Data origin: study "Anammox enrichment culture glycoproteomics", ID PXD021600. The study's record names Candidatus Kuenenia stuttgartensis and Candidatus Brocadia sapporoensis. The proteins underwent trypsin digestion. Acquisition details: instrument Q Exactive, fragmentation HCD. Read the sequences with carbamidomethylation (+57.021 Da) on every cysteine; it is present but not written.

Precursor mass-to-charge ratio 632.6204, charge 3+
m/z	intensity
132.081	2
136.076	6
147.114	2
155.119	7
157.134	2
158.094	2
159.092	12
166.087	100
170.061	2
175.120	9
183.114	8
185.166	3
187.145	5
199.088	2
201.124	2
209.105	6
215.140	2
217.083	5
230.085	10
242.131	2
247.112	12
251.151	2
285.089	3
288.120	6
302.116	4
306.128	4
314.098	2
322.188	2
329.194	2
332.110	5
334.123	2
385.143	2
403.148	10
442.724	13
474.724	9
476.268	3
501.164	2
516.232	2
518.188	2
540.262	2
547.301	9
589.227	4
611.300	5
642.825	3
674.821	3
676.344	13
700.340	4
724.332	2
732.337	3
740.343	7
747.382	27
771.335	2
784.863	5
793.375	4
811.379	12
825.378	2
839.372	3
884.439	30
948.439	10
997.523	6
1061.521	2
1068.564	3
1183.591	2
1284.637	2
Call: VM[Oxidation]WDTDAIHAEAFAM[Oxidation]R [near certain]
Monoisotopic mass: 1894.8342 Da; Error: +2.7 ppm; Explained intensity: 56%; Cleavages seen: 10 of 15; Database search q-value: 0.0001; Neutral mass: 1894.839 Da; Order taken from the database: V1-M2, T5-A7, F13-M15
Fragment ions: y1-NH3 at 158.094 | W immonium at 159.092 | y1 at 175.120 | b2-CH4SO at 183.114 | b2 at 247.112 | TDA internal at 288.120 | DTD-H2O internal at 314.098 | AIH internal at 322.188 | y3-CH4SO at 329.194 | DTD internal at 332.110 | DTDA internal at 403.148 | y8-CH4SO(2+) at 442.724 | y8(2+) at 474.724 | WDTD internal at 518.188 | y4 at 540.262 | y5-CH4SO at 547.301 | y5 at 611.300 | y12-CH4SO(2+) at 642.825 | y12(2+) at 674.821 | y6-CH4SO at 676.344 | y13-CH4SO(2+) at 700.340 | y13(2+) at 732.337 | y6 at 740.343 | y7-CH4SO at 747.382 | b7-CH4SO at 771.335 | y7-H2O at 793.375 | y7 at 811.379 | y14(2+) at 825.378 | y8-CH4SO at 884.439 | y8 at 948.439 | y9-CH4SO at 997.523 | y9 at 1061.521 | y10-CH4SO at 1068.564 | y11-CH4SO at 1183.591 | y12-CH4SO at 1284.637